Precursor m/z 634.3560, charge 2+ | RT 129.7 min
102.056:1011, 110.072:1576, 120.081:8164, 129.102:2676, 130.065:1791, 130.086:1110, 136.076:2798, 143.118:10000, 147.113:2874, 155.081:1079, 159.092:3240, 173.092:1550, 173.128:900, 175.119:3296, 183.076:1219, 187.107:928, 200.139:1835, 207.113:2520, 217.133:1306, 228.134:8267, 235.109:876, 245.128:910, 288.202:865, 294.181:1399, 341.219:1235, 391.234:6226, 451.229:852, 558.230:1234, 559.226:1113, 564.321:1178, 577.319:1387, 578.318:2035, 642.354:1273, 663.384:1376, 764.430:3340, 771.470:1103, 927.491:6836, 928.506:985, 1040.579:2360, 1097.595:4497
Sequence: (+57.02)-LGIYTVLFER (prob. 0.85)
Modifications: carbamidomethylation on the N-terminus
Calculated monoisotopic mass: 1266.6972 Da
Share of listed intensity explained: 56%
Backbone bonds with an ion: 7 of 9
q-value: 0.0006
Protein: Mitochondrial 2-oxoglutarate/malate carrier protein (Slc25a11, Q9CR62)
Position in protein: 99-108
Species: Mus musculus
Order not fixed by the main ion series: V6-L7, F8-E9
Fragment matches: y(1) = 175.119, y(3) = 451.229, y(5) = 663.384, y(6) = 764.430, y(7) = 927.491, y(8) = 1040.579, y(9) = 1097.595, b(2) = 228.134, b(3) = 341.219, a(1) = 143.118, a(2) = 200.139, immonium E = 102.056, immonium F = 120.081, immonium Y = 136.076

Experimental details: The sample material stems from Mus musculus. Experimental condition: genotype: wild type; material: bladder; extract: integral membrane fraction (carbonate-extracted); time: adult. The protease here was trypsin.